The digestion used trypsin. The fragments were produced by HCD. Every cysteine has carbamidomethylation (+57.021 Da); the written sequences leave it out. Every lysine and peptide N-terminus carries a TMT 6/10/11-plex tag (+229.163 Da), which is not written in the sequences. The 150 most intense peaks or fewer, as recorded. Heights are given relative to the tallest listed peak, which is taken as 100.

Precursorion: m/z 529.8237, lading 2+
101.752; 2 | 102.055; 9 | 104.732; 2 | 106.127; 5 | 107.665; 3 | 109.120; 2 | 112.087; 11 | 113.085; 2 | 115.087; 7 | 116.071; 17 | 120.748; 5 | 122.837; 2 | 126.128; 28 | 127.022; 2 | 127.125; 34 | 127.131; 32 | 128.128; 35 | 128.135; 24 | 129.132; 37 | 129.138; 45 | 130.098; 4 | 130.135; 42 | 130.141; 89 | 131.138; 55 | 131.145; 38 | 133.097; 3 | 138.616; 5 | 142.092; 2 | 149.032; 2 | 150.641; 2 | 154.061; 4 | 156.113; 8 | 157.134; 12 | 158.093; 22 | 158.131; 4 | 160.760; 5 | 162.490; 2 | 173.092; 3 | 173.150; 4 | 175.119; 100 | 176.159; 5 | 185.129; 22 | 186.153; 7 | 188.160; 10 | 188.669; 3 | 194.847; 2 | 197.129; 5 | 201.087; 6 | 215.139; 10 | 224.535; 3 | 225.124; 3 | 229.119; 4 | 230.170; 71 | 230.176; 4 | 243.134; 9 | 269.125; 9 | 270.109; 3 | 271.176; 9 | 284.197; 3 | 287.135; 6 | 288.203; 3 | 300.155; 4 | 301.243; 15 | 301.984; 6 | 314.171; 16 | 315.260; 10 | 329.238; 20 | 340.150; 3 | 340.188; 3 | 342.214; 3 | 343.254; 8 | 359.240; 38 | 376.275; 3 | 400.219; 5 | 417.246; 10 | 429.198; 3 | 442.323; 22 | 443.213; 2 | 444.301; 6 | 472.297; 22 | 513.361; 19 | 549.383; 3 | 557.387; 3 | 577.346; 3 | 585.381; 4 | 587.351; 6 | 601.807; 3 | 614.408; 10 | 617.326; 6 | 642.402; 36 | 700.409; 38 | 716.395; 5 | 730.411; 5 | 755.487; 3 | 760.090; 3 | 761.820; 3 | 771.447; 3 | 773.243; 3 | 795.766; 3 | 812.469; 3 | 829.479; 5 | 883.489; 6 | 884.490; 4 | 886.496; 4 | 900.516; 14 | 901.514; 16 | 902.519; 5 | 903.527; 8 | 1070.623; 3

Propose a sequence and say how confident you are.
LEIDALR
Probability: 90%

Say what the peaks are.
| m/z | ion |
|---|---|
| 175.119 | y1 |
| 288.203 | y2 |
| 359.240 | y3 |
| 587.351 | y5 |
| 716.395 | y6 |
| 343.254 | b1 |
| 472.297 | b2 |
| 585.381 | b3 |
| 700.409 | b4 |
| 771.447 | b5 |
| 158.093 | y1-NH3 |
| 271.176 | y2-NH3 |
| 342.214 | y3-NH3 |
| 315.260 | a1 |
| 444.301 | a2 |
| 557.387 | a3 |
| 300.155 | int. IDA |
| 429.198 | int. EIDA |
| 102.055 | immonium E |
| 112.087 | immonium R-NH3 |
| 230.170 | intact tag |
| 126.128 | reporter ion |
| 127.125 | reporter ion |
| 127.131 | reporter ion |
| 128.128 | reporter ion |
| 128.135 | reporter ion |
| 129.132 | reporter ion |
| 129.138 | reporter ion |
| 130.135 | reporter ion |
| 130.141 | reporter ion |
| 131.138 | reporter ion |
| 131.145 | reporter ion |

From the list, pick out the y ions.
y1, y2, y3, y5 and y6.